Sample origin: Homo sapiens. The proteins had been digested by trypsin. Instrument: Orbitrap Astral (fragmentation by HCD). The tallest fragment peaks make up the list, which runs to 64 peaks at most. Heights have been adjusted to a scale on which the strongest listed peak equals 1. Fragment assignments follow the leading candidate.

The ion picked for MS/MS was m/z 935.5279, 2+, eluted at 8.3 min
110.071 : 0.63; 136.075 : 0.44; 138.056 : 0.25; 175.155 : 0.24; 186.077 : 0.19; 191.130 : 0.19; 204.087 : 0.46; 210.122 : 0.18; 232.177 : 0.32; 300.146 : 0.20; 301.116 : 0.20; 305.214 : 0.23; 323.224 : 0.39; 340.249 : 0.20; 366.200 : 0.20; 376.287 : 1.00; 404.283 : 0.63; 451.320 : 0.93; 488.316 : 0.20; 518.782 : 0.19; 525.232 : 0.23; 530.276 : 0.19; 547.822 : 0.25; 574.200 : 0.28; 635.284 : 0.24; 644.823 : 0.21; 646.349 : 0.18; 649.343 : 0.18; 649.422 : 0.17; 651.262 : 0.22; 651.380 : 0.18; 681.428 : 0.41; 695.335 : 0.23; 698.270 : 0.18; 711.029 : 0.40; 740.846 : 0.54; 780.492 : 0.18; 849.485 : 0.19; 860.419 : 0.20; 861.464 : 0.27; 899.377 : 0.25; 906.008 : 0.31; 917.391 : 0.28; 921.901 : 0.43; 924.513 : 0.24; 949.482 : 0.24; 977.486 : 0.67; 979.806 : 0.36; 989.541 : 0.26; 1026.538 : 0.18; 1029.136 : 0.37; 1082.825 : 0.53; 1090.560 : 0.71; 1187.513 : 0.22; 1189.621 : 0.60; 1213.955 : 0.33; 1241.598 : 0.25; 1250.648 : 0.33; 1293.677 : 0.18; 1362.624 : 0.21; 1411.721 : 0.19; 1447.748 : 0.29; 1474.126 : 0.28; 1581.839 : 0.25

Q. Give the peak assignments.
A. 305.214 [tag ion], 376.287 [a1], 404.283 [b1], 451.320 [y1], 681.428 [y3], 780.492 [y4], 949.482 [a6], 977.486 [b6], 1090.560 [b7], 1189.621 [b8]

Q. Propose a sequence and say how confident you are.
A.
1) (tmtpro)-VEEEGEIVMVK(tmtpro), probability 99%

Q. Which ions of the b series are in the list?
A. b1, b6, b7 and b8.

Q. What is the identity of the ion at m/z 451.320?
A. The peak at m/z 451.320 is assigned to y1, which represents the last residue (K), charge 1+.